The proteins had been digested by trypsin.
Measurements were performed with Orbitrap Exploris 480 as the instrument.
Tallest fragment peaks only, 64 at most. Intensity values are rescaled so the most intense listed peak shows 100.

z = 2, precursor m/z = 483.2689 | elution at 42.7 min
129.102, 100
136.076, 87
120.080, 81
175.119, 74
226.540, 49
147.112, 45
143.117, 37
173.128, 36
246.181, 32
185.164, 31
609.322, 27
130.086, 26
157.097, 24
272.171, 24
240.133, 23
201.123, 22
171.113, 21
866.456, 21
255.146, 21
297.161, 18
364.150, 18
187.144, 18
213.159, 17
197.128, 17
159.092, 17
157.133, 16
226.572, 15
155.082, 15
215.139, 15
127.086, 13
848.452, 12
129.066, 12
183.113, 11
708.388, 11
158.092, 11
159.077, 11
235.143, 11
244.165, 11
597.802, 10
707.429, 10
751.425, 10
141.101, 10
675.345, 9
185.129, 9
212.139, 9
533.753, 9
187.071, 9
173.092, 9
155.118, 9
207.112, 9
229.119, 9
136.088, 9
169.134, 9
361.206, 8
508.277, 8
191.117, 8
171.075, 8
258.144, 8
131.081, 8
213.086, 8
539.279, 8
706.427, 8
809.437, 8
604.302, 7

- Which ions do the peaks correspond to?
  147.11 = y1; 246.18 = y2; 361.21 = y3; 508.28 = y4; 609.32 = y5; 708.39 = y6; 809.44 = y7; 866.46 = y8; 157.10 = b2; 258.14 = b3; 130.09 = y1-NH3; 848.45 = y8-H2O; 240.13 = b3-H2O; 129.10 = a2; 364.15 = int. TFD; 120.08 = immonium F

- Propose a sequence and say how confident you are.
  1. VGTVTFDVK [0.99]

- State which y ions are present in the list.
  y1, y2, y3, y4, y5, y6, y7 and y8.

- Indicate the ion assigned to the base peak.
  The annotation at m/z 129.102 is a2, which stands for the first 2 residues (VG), charge 1+, minus CO.

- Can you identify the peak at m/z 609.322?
  The peak at m/z 609.322 is the ion y5, which here means the last 5 residues (TFDVK), charge 1+.

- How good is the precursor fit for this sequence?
  By calculation the m/z is 483.2687, which means an error of +0.3 ppm.